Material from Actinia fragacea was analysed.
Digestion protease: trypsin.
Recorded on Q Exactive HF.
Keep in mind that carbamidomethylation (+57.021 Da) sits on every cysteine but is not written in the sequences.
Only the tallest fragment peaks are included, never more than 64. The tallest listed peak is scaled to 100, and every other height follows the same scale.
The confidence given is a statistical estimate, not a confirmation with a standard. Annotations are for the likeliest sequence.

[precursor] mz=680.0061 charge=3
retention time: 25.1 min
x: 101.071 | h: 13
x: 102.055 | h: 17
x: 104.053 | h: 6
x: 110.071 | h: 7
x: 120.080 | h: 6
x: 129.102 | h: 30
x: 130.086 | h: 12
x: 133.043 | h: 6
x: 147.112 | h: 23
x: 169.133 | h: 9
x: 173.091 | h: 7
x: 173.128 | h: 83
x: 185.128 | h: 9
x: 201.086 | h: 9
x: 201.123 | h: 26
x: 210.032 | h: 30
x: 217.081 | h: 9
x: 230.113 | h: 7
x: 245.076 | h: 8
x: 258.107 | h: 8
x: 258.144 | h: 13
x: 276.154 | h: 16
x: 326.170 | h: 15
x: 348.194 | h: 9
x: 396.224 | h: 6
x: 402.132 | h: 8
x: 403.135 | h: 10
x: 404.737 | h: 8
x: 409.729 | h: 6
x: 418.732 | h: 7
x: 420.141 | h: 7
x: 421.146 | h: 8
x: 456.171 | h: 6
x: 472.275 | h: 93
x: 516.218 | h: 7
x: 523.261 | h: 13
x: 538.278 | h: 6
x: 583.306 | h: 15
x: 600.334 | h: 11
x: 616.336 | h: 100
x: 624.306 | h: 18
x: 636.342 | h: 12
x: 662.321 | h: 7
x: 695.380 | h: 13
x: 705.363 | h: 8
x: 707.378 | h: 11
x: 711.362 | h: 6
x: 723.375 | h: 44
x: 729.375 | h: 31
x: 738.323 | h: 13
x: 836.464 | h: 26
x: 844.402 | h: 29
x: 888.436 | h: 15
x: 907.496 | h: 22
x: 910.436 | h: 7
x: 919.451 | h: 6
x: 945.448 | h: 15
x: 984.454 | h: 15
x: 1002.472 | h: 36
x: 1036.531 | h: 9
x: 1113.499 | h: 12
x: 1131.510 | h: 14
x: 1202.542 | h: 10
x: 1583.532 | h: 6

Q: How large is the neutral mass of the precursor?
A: That works out to 2036.996 Da: (m/z − 1.00728) × 3.

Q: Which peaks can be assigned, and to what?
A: 147.112 y1, 276.154 y2, 472.275 y4, 600.334 y5, 729.375 y6, 844.402 y7, 945.448 y8, 1002.472 y9, 1131.510 y10, 1202.542 y11, 919.451 y17(2+), 201.123 b2, 624.306 b6, 723.375 b7, 836.464 b8, 418.732 b8(2+), 907.496 b9, 1036.531 b10, 129.102 y1-18, 130.086 y1-17, 258.144 y2-18, 583.306 y5-17, 711.362 y6-18, 984.454 y9-18, 1113.499 y10-18, 910.436 y17-18(2+), 705.363 b7-18, 409.729 b8-18(2+), 538.278 b11-18(2+), 173.128 a2, 695.380 a7, 173.091 AE-28 internal, 185.128 LA internal, 201.086 AE internal, 217.081 TD internal, 230.113 TQ internal, 245.076 DE internal, 258.107 EQ internal, 326.170 PVE internal, 101.071 immonium Q, 102.055 immonium E, 110.071 immonium H

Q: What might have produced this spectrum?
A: TVTQHGVLAEGTDEQPVEK
Reliability: secure

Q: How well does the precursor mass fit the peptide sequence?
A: The theoretical value, m/z 680.0078, yields a relative error of -2.4 ppm.

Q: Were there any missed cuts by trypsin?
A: No site was missed.